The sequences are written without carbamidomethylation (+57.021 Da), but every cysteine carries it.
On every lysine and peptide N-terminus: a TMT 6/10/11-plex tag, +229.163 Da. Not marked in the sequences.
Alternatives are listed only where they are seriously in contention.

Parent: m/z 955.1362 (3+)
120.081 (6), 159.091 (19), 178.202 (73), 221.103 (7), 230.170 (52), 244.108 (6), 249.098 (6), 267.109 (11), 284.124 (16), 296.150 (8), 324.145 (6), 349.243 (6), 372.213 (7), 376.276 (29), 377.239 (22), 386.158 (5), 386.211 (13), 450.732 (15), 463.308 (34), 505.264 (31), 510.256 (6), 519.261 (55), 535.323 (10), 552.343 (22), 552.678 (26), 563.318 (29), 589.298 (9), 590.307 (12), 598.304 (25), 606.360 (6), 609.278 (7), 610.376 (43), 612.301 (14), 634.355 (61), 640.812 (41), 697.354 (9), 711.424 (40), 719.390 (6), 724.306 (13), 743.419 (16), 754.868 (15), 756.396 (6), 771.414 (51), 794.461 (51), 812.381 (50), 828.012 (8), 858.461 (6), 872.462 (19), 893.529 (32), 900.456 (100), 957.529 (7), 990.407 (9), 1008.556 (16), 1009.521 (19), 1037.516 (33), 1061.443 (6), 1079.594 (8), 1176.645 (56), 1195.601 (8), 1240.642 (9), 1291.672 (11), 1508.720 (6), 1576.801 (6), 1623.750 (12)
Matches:
- FWAHEHWGLDDPADVM[+15.9949]TFSK (99%)
PTMs: oxidation on M16
Molecular formula: C127[13C]8H189N29[15N]2O36S
Calculated mass: 2862.3841 Da
Precursor mass error: +0.9 ppm
Bonds covered: 17 of 19
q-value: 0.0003
Source protein: 4-aminobutyrate aminotransferase, mitochondrial (Abat, P61922)
Residues whose order the peaks leave open: P12-D14
Fragment annotation:
120.081 → F immonium
159.091 → W immonium
230.170 → tag ion
244.108 → int(WG)
249.098 → int(HE-H2O)
267.109 → int(HE)
284.124 → int(DPA)
296.150 → int(HW-CO)
324.145 → int(HW)
349.243 → a1
376.276 → y1
377.239 → b1
386.211 → b4(2+)
450.732 → b5(2+)
463.308 → y2
510.256 → b6-H2O(2+)
519.261 → b6(2+)
535.323 → a2
563.318 → b2
606.360 → a3
610.376 → y3
612.301 → b7(2+)
634.355 → b3
640.812 → b8(2+)
697.354 → b9(2+)
711.424 → y4
743.419 → a4
754.868 → b10(2+)
771.414 → b4
794.461 → y5-CH4SO
812.381 → b11(2+)
858.461 → y5
872.462 → a5
893.529 → y6-CH4SO
900.456 → b5
957.529 → y6
1008.556 → y7-CH4SO
1009.521 → a6
1037.516 → b6
1079.594 → y8-CH4SO
1176.645 → y9-CH4SO
1240.642 → y9
1291.672 → y10-CH4SO
1508.720 → b10
1576.801 → y13-CH4SO
1623.750 → b11

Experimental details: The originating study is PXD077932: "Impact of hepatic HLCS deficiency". Organism(s): Mus musculus. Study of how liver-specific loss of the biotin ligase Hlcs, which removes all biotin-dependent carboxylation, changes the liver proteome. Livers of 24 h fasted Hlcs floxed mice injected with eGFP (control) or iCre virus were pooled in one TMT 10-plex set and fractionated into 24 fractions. Recorded for this sample: run type: fraction series; material: liver; genotype: Hlcs floxed; time: 24 h fasted; tmt mix: eGFP-injected control and iCre-injected Hlcs liver knockout; fraction: 8. Peptides were generated by digestion with trypsin. Fragmentation: HCD; instrument: Orbitrap Fusion Lumos.